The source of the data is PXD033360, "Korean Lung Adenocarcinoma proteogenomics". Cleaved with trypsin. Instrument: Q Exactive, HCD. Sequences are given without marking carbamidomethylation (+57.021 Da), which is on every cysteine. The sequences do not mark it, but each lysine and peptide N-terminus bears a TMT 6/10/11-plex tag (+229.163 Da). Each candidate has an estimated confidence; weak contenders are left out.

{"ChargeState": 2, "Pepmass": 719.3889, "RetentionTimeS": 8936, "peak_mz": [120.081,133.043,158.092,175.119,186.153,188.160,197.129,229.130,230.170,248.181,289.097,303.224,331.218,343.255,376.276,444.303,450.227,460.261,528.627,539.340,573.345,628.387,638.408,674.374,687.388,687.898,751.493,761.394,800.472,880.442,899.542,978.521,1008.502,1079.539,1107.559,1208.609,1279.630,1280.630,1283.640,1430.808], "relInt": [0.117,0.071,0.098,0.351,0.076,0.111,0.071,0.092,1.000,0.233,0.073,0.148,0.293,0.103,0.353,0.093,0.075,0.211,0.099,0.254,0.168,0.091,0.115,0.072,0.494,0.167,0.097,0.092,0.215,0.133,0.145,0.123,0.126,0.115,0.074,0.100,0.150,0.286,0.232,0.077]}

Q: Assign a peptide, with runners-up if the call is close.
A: TELFCQALAR
Certainty: 0.99

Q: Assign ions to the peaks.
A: {"175.119": "y1 +R", "978.521": "y8", "1107.559": "y9 +E", "331.218": "b1 +T", "460.261": "b2 +E", "573.345": "b3 +L", "880.442": "b5 +FC", "1008.502": "b6 +Q", "1079.539": "b7 +A", "158.092": "y1-NH3", "229.130": "y2-NH3", "303.224": "a1", "120.081": "F immonium", "133.043": "C(cam) immonium", "230.170": "cleaved tag"}
Probable co-eluting peptide: TLQDIVYK, 2+, precursor 719.44. Ions: y1 376.276, b2 444.303, y2 539.340, y3 638.408, b4 687.388, y4 751.493, b5 800.472, b6 899.542